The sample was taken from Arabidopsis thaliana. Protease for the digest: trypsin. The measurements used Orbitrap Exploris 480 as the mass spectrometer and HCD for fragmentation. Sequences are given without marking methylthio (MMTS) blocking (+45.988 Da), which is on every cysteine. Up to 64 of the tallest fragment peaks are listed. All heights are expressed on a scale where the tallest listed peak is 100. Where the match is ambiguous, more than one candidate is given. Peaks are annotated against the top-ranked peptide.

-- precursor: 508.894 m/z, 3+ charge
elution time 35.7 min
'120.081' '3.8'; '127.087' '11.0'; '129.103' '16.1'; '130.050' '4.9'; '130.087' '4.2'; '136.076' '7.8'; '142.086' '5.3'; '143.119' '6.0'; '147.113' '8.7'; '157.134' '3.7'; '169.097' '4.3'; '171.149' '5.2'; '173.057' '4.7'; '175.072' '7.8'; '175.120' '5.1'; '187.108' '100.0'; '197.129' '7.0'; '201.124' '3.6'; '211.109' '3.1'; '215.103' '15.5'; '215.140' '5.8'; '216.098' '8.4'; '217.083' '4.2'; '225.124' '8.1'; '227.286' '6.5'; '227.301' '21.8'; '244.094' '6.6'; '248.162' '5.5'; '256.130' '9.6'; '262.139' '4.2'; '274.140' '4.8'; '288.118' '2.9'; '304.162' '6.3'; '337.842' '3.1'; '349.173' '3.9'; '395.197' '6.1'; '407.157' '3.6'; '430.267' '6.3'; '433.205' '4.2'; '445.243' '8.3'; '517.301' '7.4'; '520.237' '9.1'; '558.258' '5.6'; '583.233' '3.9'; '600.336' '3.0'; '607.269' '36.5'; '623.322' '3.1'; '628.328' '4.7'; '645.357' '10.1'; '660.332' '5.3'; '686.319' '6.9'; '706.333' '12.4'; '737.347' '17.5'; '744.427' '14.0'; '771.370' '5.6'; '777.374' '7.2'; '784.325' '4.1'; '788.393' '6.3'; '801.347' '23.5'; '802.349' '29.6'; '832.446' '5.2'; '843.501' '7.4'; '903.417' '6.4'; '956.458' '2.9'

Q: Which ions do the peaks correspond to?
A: y1 +K at 147.11, y2 +D at 262.14, y3 +S at 349.17, y5 +GN at 520.24, y6 +S at 607.27, y7 +V at 706.33, y8 +A at 777.37, y1-H2O at 129.10, y1-NH3 at 130.09, b2-H2O at 225.12, a2 at 215.14

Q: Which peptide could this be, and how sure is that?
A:
1. ELDSSSEAVSGNSDK [very strong]

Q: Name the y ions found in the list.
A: y1, y2, y3, y5, y6, y7 and y8.

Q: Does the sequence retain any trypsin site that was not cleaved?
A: None present.

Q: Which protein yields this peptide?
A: Translocase of chloroplast 159, chloroplastic (TOC159, O81283), residues 50 to 64 (not unique: other genes encoding it, 4).